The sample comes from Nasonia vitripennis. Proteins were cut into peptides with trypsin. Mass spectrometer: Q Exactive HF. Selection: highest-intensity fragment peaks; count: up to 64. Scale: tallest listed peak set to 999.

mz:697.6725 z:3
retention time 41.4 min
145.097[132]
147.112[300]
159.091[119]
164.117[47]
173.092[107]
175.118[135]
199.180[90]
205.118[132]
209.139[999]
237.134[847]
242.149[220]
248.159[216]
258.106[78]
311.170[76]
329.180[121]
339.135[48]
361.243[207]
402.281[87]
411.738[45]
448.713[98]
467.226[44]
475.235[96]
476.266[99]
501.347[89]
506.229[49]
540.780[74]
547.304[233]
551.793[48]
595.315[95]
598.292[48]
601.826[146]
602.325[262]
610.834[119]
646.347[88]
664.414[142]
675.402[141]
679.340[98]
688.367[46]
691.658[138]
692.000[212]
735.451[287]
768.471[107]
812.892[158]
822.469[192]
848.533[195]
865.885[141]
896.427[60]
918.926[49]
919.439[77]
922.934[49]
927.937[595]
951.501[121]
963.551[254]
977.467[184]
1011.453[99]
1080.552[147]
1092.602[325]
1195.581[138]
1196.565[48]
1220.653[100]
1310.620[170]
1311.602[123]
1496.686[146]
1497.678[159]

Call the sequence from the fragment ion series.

Precursor (3+) at m/z 697.6725: neutral mass 2089.996 Da.

y series | from C-terminus | start H2O + H+ (19.018):
y1 147.112: +128.094 = K
y2 248.159: +101.047 = T
y3 361.243: +113.084 = L/I
y4 476.266: +115.023 = D
y5 547.304: +71.038 = A
y6 675.402: +128.098 = K
y7 822.469: +147.067 = F
y8 951.501: +129.032 = E
y9 1080.552: +129.051 = E
y10 1195.581: +115.029 = D
y11 1310.620: +115.039 = D
y12 1496.686: +186.066 = W
From the last y ion up to MH+: 594.32 = residues not identified by this step

Start at 1.007 (a proton) and follow the b series from the N-terminus:
b2 237.134: +236.127 = a gap consistent with H + V
b4 467.226: +230.092 = a gap consistent with E + T, or M + V
b5 595.315: +128.089 = K
b7 896.427: +301.112 = a gap consistent with D + W
b8 1011.453: +115.026 = D

Partial sequence: <gap 236.127><gap 230.092>KWDDEEFKADLTK. Mass does not tell L from I, so L stands for either.

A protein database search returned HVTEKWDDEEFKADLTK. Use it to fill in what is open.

Gap 236.127 -> HV (236.127)
Gap 230.092 -> TE (230.090)
Its calculated mass is 2089.996 Da, and the precursor gives 2089.996.

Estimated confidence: 99%
Assigned peaks:
* 209.139 = a2
* 237.134 = b2
* 927.937 = y15++
* 147.112 = y1
* 547.304 = y5
* 248.159 = y2
* 692.000 = prec-NH3+++
* 361.243 = y3
* 822.469 = y7
* 977.467 = y16++
* 1310.620 = y11
* 1497.678 = y12 isotope
* 812.892 = y13++
* 1080.552 = y9
* 1496.686 = y12
* 675.402 = y6
* 865.885 = b14++
* 1195.581 = y10
* 691.658 = prec-H2O+++
* 951.501 = y8
* 159.091 = Imm-W
* 476.266 = y4
* 1011.453 = b8
* 448.713 = b7++
* 595.315 = b5
* 540.780 = y9++
* 896.427 = b7
* 918.926 = y15-H2O++
* 506.229 = b8++
* 598.292 = y10++
* 411.738 = y7++
* 467.226 = b4